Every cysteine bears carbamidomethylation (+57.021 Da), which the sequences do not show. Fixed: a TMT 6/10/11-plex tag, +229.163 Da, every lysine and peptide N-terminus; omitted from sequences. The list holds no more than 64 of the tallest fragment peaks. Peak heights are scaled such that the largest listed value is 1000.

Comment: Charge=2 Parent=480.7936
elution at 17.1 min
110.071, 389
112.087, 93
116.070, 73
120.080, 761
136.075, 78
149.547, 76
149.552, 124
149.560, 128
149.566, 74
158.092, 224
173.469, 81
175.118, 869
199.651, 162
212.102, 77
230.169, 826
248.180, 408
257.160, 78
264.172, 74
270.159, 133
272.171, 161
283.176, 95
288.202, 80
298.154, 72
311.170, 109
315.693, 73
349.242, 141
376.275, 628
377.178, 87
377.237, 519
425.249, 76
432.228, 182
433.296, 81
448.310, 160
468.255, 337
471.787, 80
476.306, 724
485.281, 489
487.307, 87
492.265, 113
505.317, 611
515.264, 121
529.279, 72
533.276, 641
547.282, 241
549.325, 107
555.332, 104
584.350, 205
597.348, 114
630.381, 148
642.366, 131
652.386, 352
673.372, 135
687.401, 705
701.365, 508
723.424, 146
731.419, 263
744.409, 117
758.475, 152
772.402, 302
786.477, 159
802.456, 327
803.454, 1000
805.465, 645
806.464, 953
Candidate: FVPGGVR - fairly high, 95%
Precursor mass error: -3.0 ppm | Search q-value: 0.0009 | Source protein: Uncharacterized protein (CTHT_0005740, G0RY80) | Location: 170-176 | Protein's organism: Chaetomium thermophilum | Observed mass: 959.573 Da | Order not fixed by the main ion series: P3-G4
Labelled peaks:
y1	175.118
whole tag	230.169
F immonium	120.080
b2	476.306
b5	687.401
b1	377.237
y5	485.281
y5-NH3	468.255
y1-NH3	158.092
y6	584.350
a2	448.310
b6	786.477
a6	758.475
b4	630.381
a1	349.242
internal VPGG	311.170
R-NH3 immonium	112.087
p-H2O 2+	471.787
y2-NH3	257.160
internal PGG	212.102

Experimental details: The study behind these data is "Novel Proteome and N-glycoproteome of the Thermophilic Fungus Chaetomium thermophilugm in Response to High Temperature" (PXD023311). Organism of origin: Thermochaetoides thermophila. Conditions of this sample: strain: CGMCC 3.17990; material: mycelium; medium: CCM medium; time: 3 days growth; temperature: 30, 50 and 55 °C mixed in one TMT set; fraction: 11. Proteins were cut into peptides with trypsin. Spectra were acquired by HCD fragmentation; the instrument was Q Exactive Plus.